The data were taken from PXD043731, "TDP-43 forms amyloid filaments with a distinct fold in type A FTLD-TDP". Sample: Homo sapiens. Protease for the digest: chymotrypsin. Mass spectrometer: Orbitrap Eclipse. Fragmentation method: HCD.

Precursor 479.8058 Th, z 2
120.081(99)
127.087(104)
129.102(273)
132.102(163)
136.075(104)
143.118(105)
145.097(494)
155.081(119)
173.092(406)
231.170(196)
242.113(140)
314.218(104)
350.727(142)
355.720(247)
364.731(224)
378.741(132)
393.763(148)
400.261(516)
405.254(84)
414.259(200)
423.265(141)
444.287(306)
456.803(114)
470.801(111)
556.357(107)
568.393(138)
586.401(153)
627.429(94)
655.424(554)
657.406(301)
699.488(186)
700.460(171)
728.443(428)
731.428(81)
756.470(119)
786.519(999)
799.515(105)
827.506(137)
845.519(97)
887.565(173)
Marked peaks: y1 +L at 132.102 | y2 +V at 231.170 | y5 +RKA at 586.401 | y6 +I at 699.488 | y7 +S at 786.519 | y7 2+ at 393.763 | y8 +T at 887.565 | y8 2+ at 444.287 | b2 +AT at 173.092 | b6 at 657.406 | b7 +A at 728.443 | b8 +V at 827.506 | b8 2+ at 414.259 | b2-H2O at 155.081 | b3-H2O at 242.113 | b7-H2O 2+ at 355.720 | b8-H2O 2+ at 405.254 | a2 at 145.097 | a8 at 799.515 | parent-H2O 2+ at 470.801
Candidates, best first:
* ATSIRKAVL (confidence 99%)
Chemical formula: C42H79N13O12
Calculated mass: 957.5971 Da
Bond coverage: 7 of 8
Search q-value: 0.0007
Protein: Isocitrate dehydrogenase [NAD] subunit gamma, mitochondrial (IDH3G, P51553)
Protein positions: 345-353
Protein's organism: Homo sapiens